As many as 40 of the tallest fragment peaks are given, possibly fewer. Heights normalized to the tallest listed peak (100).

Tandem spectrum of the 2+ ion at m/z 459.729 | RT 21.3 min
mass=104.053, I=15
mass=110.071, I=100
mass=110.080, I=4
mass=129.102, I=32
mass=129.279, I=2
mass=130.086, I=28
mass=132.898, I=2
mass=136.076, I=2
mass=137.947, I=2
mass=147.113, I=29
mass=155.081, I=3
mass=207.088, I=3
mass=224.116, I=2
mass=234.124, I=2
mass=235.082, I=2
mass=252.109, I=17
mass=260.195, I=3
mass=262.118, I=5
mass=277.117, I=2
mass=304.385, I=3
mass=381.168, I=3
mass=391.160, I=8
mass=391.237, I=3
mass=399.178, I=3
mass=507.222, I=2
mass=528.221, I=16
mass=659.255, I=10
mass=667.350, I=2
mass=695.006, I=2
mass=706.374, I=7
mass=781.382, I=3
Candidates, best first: {"HNFEMLK": 0.99}
PTMs: none; Formula: C41H63N11O11S; Monoisotopic mass: 917.4429 Da; Explained intensity: 90%; Bonds covered: 6 of 6; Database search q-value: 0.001; Source protein: Reverse transcriptase Ty1/copia-type domain-containing protein (PCOR1329_LOCUS67118, A0ABN9WKJ1); Location: 298-304; Termini: one end was not made by the enzyme
Fragment annotation: 104.053 M immonium | 110.071 H immonium | 129.102 y1-H2O | 130.086 y1-NH3 | 147.113 y1 | 224.116 a2 | 234.124 internal NF-CO | 235.082 b2-NH3 | 252.109 b2 | 260.195 y2 | 262.118 internal NF | 277.117 internal FE | 381.168 b3-H2O | 391.160 internal NFE | 391.237 y3 | 399.178 b3 | 528.221 b4 | 659.255 b5 | 667.350 y5 | 781.382 y6

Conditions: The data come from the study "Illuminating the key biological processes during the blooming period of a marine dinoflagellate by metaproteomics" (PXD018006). Species of origin: Prorocentrum donghaiense. The sample: material: cells (field phytoplankton); setting: coastal sea, dinoflagellate bloom area; extract: tryptic peptides, high-pH reversed-phase fraction. Digestion enzyme: trypsin. Fragmentation by HCD; spectra measured on Q Exactive HF.